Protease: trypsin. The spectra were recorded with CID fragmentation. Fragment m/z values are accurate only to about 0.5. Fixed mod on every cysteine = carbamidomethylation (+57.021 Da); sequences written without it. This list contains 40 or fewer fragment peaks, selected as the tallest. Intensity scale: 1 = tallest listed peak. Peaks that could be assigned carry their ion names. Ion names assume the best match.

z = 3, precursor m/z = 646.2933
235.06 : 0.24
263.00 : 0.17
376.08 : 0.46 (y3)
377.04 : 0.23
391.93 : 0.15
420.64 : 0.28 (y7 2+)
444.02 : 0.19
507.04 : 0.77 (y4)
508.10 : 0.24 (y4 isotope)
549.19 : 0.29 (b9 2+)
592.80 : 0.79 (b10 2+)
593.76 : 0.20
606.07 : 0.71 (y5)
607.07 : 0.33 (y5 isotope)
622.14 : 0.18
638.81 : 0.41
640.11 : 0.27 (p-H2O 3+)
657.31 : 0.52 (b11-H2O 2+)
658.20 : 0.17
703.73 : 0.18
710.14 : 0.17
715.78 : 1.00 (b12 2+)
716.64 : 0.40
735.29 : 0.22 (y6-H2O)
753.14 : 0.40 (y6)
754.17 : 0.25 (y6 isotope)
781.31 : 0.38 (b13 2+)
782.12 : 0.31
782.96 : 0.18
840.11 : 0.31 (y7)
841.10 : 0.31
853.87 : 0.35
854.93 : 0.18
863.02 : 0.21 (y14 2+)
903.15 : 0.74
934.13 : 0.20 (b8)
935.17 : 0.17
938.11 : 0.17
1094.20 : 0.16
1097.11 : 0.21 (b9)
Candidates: {"LVEDQYEGYSFVMNDK": "90%"}
Molecular formula: C86H125N19O30S | Calculated monoisotopic mass: 1935.8560 Da | Error: +1.0 ppm | Matched intensity: 60% | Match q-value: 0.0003 | Measured neutral mass: 1935.858 Da